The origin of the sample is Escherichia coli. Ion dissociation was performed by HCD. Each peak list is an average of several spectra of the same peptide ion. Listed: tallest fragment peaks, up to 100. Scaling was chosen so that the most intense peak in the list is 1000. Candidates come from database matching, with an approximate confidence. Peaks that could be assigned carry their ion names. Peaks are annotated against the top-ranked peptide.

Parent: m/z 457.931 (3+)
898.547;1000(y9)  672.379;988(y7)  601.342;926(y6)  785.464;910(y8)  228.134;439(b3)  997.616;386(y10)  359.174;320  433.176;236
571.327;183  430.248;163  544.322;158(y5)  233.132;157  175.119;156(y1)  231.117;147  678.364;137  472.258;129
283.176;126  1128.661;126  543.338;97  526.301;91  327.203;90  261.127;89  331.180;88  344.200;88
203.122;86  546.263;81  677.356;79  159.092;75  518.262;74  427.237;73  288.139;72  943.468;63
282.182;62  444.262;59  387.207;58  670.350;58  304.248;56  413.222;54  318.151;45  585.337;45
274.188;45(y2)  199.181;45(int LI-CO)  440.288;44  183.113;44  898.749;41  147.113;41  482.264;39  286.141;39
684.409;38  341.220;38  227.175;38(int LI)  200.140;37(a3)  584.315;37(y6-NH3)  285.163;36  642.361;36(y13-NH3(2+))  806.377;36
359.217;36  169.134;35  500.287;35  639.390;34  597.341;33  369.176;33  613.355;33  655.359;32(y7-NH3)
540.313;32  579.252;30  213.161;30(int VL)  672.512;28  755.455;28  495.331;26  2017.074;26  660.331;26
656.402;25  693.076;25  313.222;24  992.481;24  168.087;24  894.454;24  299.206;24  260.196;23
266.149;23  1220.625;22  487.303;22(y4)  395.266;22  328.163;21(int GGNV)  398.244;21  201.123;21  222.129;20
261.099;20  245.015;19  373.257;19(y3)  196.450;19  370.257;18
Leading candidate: AGVM[Oxidation]VLIAGGNVVR, 0.99
Theoretical neutral mass: 1370.7704 Da
Source protein: Succinylornithine transaminase (astC, P77581)
Order not fixed by the main ion series: A1-V3